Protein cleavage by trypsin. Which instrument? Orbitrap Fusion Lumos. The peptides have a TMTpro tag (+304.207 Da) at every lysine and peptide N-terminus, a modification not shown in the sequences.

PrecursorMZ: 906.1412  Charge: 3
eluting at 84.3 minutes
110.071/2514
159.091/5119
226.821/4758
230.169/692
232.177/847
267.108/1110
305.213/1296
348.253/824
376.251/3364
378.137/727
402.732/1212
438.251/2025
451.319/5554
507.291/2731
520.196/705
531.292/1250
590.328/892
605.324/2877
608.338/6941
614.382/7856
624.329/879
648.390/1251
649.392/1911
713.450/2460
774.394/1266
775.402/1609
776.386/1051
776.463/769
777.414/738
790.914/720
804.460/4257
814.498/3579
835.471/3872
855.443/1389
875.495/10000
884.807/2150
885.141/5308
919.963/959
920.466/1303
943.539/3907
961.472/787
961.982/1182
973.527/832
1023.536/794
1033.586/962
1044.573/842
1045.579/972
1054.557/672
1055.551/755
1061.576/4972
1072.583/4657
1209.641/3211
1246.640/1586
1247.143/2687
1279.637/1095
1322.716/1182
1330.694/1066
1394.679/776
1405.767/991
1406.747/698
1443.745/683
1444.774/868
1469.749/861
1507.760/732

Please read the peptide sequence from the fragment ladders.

The neutral mass is 2715.402 Da for the 3+ precursor at m/z 906.1412.

From the C-terminus, the y series, with water plus one proton (19.018) as its origin:
y1 451.319: +432.301 = K(+304.21)
y2 614.382: +163.063 = Y
y3 713.450: +99.068 = V
y4 814.498: +101.048 = T
y5 943.539: +129.041 = E
y6 1072.583: +129.044 = E
y7 1209.641: +137.058 = H
y8 1322.716: +113.075 = L/I
y9 1469.749: +147.033 = M(+15.99)
How far from the last y ion to MH+? 1246.66 = a gap (residues unknown)

Stepping through the b ions from the N-terminus, beginning from a proton (1.007):
b1 376.251: +375.244 = A with the terminal +304.21
b2 507.291: +131.040 = M
b3 608.338: +101.047 = T
b5 804.460: +196.122 = a gap that may be P + V (this step gives no order)
b6 875.495: +71.035 = A
b7 1061.576: +186.081 = W
b9 1394.679: +333.103 = a gap that may be M(+15.99) + W (this step gives no order)
b10 1507.760: +113.081 = L/I

Across the two ladders, b 1061.576 to the complement of y 1469.749: 186.09 = W

Partial sequence: AMT[196.122 Da]AWWM[Oxidation]LHEETVYK. L stands for leucine or isoleucine, which have the same mass.

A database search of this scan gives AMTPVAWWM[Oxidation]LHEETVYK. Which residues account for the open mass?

196.122 Da is PV, whose residues add up to 196.121.
Total: 2715.405 Da calculated, 2715.402 Da from the precursor.

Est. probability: 99%
Ion assignments: 110.071 imm. H; 159.091 imm. W; 267.108 HE internal; 305.213 tag ion; 348.253 a1; 376.251 b1; 451.319 y1; 507.291 b2; 590.328 b3-H2O; 605.324 y7++; 608.338 b3; 614.382 y2; 713.450 y3; 776.463 a5; 804.460 b5; 814.498 y4; 875.495 b6; 884.807 precursor-CH4SO+++; 885.141 precursor-CH4SO+++ isotope; 943.539 y5; 1033.586 a7; 1055.551 y6-NH3; 1061.576 b7; 1072.583 y6; 1209.641 y7; 1322.716 y8; 1330.694 b9-CH4SO; 1394.679 b9; 1405.767 y9-CH4SO; 1469.749 y9; 1507.760 b10